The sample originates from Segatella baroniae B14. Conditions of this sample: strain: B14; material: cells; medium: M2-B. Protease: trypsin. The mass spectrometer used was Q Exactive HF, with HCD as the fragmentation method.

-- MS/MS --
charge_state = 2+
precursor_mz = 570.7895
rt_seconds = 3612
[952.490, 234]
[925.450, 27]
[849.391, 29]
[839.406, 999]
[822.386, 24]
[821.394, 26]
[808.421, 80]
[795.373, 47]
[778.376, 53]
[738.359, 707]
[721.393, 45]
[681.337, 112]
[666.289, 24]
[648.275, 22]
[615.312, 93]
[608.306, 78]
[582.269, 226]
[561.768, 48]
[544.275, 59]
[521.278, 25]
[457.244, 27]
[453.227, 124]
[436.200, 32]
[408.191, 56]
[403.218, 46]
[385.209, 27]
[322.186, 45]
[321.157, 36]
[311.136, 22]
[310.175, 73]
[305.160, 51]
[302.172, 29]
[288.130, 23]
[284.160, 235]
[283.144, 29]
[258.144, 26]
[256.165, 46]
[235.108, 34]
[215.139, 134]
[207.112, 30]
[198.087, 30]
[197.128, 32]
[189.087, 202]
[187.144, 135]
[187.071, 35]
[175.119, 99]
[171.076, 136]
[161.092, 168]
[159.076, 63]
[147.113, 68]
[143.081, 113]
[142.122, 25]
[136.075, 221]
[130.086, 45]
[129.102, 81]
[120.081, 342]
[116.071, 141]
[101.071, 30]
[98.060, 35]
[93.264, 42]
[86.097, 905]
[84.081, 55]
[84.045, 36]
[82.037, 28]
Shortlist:
  STITGVEMFR - 99%
Chemical formula: C49H81N13O16S
Theoretical neutral mass: 1139.5645 Da
Precursor error: -0.0 ppm
Cleavages seen: 8 of 9
Source protein: Elongation factor Tu (tuf, D8DU25)
Species: Segatella baroniae
Precursor neutral mass: 1139.564 Da
Ion assignments: 175.119 = y1; 322.186 = y2; 453.227 = y3; 582.269 = y4; 681.337 = y5; 738.359 = y6; 839.406 = y7; 952.490 = y8; 189.087 = b2; 302.172 = b3; 403.218 = b4; 305.160 = y2-NH3; 436.200 = y3-NH3; 821.394 = y7-H2O; 822.386 = y7-NH3; 171.076 = b2-H2O; 284.160 = b3-H2O; 385.209 = b4-H2O; 161.092 = a2; 159.076 = TG internal; 187.144 = TI-CO internal; 197.128 = TI-H2O internal; 215.139 = TI internal; 258.144 = TGV internal; 84.045 = imm(E-H2O); 86.097 = imm(L/I); 120.081 = imm(F)